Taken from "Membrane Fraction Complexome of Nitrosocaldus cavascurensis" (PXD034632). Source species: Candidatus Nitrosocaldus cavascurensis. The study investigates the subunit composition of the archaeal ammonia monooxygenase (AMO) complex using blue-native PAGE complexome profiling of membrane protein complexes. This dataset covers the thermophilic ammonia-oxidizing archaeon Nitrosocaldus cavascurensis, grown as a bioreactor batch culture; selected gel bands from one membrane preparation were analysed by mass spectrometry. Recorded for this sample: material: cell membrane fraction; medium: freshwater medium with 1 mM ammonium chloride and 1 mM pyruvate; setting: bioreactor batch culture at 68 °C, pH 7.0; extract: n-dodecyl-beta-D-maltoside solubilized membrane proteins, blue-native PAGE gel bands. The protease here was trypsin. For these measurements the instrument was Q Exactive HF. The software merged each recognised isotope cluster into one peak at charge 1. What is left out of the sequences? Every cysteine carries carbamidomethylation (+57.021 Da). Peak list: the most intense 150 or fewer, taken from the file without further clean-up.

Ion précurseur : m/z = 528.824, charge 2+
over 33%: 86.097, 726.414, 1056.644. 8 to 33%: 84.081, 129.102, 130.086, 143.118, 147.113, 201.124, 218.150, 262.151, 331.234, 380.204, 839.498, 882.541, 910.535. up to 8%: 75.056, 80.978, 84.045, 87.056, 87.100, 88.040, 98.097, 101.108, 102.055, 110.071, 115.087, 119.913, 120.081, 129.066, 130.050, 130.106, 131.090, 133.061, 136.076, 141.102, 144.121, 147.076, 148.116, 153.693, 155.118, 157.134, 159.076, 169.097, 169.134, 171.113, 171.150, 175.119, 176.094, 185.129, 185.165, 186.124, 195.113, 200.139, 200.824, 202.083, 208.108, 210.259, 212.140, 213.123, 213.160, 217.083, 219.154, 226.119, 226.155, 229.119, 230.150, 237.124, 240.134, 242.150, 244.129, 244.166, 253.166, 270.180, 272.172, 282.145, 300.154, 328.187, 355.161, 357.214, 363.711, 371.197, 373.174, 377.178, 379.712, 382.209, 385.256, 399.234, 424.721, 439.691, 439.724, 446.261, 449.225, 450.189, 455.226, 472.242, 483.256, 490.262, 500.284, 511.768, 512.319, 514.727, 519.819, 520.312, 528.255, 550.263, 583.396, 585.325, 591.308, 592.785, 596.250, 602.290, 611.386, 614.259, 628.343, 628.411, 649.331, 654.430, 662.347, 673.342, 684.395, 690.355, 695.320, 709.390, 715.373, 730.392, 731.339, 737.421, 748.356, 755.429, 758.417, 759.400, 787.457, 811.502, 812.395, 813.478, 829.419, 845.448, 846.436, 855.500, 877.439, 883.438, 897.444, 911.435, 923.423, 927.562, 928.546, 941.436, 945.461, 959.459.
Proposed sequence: IREIVDLAK
Probability correct: 0.99
Other possibilities: none
Molecular formula: C47H85N13O14
Theoretical neutral mass: 1055.6339 Da
Share of listed intensity explained: 65%
Cleavages seen: 7 of 8
Organism: Candidatus Nitrosocaldus
Order not fixed by the main ion series: I1-R2
Annotated peaks: E-H2O immonium (84.045), K-NH3 immonium (84.081), L/I immonium (86.097), L/I immonium isotope (87.100), D immonium (88.040), K immonium (101.108), E immonium (102.055), y1-H2O (129.102), y1-NH3 (130.086), y1-H2O isotope (130.106), y1-NH3 isotope (131.090), y1 (147.113), y1 isotope (148.116), internal LA-CO (157.134), internal LA (185.129), internal IV-CO (185.165), y2-H2O (200.139), y2-NH3 (201.124), internal IV (213.160), y2 (218.150), y2 isotope (219.154), internal DL (229.119), b2-NH3 (253.166), internal DLA (300.154), internal IVD (328.187), y3 (331.234), b6^2+ (363.711), b3-NH3 (382.209), b3 (399.234), y4 (446.261), b4 (512.319), prec-H2O^2+ (519.819), prec-NH3^2+ (520.312), a5 (583.396), b5 (611.386), b6-NH3 (709.390), b6 (726.414), y7 (787.457), a7 (811.502), b7 (839.498), a8 (882.541), b8 (910.535), prec (1056.644)